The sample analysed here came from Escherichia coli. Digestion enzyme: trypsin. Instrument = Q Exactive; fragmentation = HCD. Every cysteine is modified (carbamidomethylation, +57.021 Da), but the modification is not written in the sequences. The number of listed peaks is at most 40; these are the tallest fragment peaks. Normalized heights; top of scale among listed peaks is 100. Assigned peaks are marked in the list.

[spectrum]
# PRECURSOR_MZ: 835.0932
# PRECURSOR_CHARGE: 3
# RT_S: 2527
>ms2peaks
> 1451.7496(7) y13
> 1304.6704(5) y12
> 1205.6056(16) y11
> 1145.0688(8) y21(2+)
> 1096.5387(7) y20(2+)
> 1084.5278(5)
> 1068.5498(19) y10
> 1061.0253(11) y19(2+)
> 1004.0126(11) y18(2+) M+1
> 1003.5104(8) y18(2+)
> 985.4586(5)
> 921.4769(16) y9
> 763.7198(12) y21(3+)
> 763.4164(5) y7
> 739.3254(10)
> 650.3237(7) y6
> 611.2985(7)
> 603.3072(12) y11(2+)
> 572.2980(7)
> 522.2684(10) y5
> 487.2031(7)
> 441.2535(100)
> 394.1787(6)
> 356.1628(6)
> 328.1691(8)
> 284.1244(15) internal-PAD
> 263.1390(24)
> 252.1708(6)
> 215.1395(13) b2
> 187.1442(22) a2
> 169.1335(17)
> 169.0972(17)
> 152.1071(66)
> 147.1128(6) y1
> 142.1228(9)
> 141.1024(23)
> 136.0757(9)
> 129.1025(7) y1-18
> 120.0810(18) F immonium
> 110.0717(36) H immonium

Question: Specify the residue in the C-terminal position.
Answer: K = lysine.

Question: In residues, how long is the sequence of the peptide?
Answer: Residues: 23.

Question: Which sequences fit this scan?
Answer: ITPADGSK[Crotonyl]DVFVHFSAIQGNGFK (90%)